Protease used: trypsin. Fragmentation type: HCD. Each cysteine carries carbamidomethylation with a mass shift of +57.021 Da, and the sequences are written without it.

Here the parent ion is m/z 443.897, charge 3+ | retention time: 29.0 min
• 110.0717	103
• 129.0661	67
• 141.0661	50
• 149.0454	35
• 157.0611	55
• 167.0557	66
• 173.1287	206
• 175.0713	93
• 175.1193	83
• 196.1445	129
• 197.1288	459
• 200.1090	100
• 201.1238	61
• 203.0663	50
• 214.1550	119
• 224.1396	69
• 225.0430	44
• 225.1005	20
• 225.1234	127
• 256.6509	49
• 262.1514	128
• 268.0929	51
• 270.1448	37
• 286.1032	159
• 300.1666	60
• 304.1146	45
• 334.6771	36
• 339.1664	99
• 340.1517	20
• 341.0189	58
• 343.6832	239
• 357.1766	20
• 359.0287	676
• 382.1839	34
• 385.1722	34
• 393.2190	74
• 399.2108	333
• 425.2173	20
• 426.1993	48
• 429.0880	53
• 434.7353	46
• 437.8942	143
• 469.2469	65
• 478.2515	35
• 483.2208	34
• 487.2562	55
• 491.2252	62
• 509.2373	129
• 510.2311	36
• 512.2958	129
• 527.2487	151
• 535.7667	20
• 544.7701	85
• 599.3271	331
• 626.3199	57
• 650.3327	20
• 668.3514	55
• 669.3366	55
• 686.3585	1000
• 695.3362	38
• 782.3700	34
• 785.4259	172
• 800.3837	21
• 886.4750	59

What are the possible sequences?
QLN(deam)STVSSLHSR (prob. 98%)

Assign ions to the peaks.
110.0717 is Imm-H, 157.0611 is int SS-H2O, 173.1287 is int TV-CO, 175.0713 is int SS, 175.1193 is y1, 200.1090 is y3²⁺, 201.1238 is int TV, 203.0663 is int N(deam)S, 214.1550 is a2, 224.1396 is b2-H2O, 225.1005 is int HS, 225.1234 is b2-NH3, 256.6509 is y4²⁺, 262.1514 is y2, 286.1032 is int N(deam)ST-H2O, 300.1666 is y5²⁺, 304.1146 is int N(deam)ST, 334.6771 is y6-H2O²⁺, 339.1664 is b3-H2O, 340.1517 is b3-NH3, 343.6832 is y6²⁺, 357.1766 is b3, 382.1839 is y3-NH3, 393.2190 is y7²⁺, 399.2108 is y3, 425.2173 is int SSLH, 426.1993 is b4-H2O, 434.7353 is y8-H2O²⁺, 437.8942 is prec-H2O³⁺, 478.2515 is y9-H2O²⁺, 487.2562 is y9²⁺, 512.2958 is y4, 527.2487 is b5-H2O, 535.7667 is y10-H2O²⁺, 544.7701 is y10²⁺, 599.3271 is y5, 626.3199 is b6-H2O, 668.3514 is y6-H2O, 669.3366 is y6-NH3, 686.3585 is y6, 785.4259 is y7, 800.3837 is b8-H2O, 886.4750 is y8

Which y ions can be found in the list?
y1, y2, y3, y4, y5, y6, y7, y8, y9 and y10.

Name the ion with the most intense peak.
You are looking at y6 at m/z 686.3585, which corresponds to the last 6 residues (SSLHSR), charge 1+.

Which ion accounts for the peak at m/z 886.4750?
m/z 886.4750 is assigned as y8, that is, the last 8 residues (TVSSLHSR), charge 1+.

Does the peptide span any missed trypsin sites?
It has none.